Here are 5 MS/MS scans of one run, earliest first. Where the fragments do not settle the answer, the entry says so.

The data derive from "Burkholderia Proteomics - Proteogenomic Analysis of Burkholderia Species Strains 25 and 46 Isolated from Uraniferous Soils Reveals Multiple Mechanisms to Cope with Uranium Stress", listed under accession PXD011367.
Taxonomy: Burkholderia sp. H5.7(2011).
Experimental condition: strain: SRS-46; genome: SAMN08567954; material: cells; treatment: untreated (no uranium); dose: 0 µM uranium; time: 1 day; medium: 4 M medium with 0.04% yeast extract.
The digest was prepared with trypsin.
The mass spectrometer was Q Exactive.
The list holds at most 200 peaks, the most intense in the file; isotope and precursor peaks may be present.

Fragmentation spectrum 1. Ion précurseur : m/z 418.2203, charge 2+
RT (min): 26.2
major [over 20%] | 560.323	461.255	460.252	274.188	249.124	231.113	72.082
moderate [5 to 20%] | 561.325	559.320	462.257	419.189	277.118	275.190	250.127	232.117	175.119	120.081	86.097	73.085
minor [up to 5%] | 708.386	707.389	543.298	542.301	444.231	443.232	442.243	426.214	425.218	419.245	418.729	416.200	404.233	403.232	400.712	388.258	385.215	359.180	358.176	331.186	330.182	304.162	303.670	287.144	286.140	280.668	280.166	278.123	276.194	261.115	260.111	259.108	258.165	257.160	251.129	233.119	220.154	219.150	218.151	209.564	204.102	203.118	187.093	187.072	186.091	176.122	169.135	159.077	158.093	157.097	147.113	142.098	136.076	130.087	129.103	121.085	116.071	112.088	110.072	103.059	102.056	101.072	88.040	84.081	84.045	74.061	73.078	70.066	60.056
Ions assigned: 175.119 [y1 +R], 274.188 [y2 +V], 403.232 [y3 +E], 460.252 [y4 +G], 559.320 [y5 +V], 280.166 [y5^2], 277.118 [b2 +EF], 158.093 [y1-17], 257.160 [y2-17], 442.243 [y4-18], 259.108 [b2-18], 358.176 [b3-18], 102.056 [a1], 249.124 [a2], 129.103 [VG-28 internal], 157.097 [VG internal], 159.077 [GE-28 internal], 187.072 [GE internal], 286.140 [VGE internal], 72.082 [Imm-V], 84.045 [Imm-E-18], 112.088 [Imm-R-17], 120.081 [Imm-F], 73.085 [Imm-V isotope], 103.059 [a1 isotope], 121.085 [Imm-F isotope], 176.122 [y1 isotope], 258.165 [y2-17 isotope]
Ranked matches:
1. EFVGEVR - 0.90

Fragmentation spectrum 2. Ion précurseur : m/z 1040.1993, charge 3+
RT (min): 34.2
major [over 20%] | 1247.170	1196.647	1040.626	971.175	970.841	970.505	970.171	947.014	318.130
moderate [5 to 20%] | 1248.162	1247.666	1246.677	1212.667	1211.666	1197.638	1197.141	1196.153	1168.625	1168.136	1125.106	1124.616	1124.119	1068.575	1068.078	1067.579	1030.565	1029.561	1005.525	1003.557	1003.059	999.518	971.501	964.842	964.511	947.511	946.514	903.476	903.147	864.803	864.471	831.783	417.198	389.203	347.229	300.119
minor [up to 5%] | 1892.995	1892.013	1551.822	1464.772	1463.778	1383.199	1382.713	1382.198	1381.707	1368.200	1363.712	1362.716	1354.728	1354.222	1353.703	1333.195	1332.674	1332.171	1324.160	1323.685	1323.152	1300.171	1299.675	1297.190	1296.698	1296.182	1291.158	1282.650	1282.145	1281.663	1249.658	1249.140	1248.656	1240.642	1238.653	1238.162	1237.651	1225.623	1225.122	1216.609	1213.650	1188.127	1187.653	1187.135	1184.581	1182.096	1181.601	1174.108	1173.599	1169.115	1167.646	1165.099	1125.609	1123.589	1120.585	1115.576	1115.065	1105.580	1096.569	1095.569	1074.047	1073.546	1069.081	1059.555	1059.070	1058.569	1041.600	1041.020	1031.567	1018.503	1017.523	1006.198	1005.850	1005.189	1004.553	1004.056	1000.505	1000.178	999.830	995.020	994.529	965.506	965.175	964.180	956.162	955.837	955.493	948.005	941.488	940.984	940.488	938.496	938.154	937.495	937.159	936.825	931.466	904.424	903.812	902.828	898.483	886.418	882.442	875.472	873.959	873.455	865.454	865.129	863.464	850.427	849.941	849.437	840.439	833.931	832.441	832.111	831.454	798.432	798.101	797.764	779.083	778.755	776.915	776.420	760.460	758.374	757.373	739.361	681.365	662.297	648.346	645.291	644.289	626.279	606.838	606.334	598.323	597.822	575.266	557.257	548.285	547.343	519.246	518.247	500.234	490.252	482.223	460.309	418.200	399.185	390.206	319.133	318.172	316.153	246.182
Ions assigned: -
Ranked matches: unknown

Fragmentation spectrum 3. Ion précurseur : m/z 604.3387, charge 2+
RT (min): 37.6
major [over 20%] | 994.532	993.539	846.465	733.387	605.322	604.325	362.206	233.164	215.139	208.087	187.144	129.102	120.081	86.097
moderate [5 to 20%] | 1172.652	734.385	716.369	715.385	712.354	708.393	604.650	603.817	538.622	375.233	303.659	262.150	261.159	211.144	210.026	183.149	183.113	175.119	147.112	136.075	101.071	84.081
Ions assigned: -
Ranked matches: no peptide assigned

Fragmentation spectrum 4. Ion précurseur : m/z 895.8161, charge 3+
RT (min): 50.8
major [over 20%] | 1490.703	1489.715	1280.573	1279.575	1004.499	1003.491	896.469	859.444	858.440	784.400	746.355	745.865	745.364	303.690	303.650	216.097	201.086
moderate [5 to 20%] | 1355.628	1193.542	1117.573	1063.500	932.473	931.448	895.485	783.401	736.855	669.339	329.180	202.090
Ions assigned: -
Ranked matches: not identified

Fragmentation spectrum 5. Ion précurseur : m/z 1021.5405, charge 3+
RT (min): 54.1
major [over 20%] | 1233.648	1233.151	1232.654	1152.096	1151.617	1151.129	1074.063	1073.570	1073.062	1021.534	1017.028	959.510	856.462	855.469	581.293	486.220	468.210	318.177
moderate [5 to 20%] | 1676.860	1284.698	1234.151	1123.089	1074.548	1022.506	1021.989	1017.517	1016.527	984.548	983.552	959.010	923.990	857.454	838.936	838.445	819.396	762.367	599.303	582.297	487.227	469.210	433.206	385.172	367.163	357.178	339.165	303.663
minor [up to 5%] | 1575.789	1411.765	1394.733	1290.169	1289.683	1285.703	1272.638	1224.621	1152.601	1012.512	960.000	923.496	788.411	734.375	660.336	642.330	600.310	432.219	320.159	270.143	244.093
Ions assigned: -
Ranked matches: unassigned